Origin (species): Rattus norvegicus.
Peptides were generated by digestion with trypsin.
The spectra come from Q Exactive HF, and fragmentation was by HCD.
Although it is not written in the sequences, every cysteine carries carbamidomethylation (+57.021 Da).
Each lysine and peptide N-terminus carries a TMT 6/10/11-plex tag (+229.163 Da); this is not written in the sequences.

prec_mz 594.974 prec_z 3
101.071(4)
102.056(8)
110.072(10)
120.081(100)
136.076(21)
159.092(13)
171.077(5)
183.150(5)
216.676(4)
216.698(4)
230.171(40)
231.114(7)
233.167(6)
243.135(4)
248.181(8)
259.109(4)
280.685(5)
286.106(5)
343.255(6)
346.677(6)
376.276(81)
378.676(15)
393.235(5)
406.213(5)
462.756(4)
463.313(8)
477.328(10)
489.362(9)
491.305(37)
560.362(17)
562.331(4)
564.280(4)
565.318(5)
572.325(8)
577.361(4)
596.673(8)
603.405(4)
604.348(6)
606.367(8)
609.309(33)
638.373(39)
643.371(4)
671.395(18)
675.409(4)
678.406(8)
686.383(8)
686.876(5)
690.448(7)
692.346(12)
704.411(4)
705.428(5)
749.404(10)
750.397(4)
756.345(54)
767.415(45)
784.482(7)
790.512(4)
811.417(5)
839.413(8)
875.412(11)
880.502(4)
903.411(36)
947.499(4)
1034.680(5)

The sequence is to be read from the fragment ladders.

Precursor: m/z 594.974; charge: 3+; neutral mass: 1781.900 Da.

y ions in order from the C-terminus, measured from water plus a proton (19.018):
y1 376.276: +357.258 = K(+229.16)
y2 491.305: +115.029 = D
y3 638.373: +147.068 = F
y4 767.415: +129.042 = E
y5 880.502: +113.087 = L/I
The whole peptide (MH+) lies 902.41 above the last y ion, matching a stretch of undetermined residues

Reading the b ions from the N-terminus, with a proton (1.007) as the start:
b1 393.235: +392.228 = Y with the terminal +229.16
b3 609.309: +216.074 = a gap (could be D + T, or E + S, in either order)
b4 756.345: +147.036 = M(+15.99)
b5 903.411: +147.066 = F

That gives Y[216.074 Da]M(ox)FLEFDK; these steps do not settle the rest. Each L may be isoleucine.

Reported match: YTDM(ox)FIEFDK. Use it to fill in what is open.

216.074: TD, 216.075 by calculation
The whole peptide comes to 1781.895 Da, against 1781.900 measured.

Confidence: confident
Peak identities: 376.276 [y1], 491.305 [y2], 638.373 [y3], 767.415 [y4], 880.502 [y5], 393.235 [b1], 609.309 [b3], 756.345 [b4], 903.411 [b5], 749.404 [y4-H2O], 692.346 [b4-CH4SO], 839.413 [b5-CH4SO], 243.135 [int IE], 102.056 [Imm-E], 120.081 [Imm-F], 136.076 [Imm-Y], 230.171 [intact tag]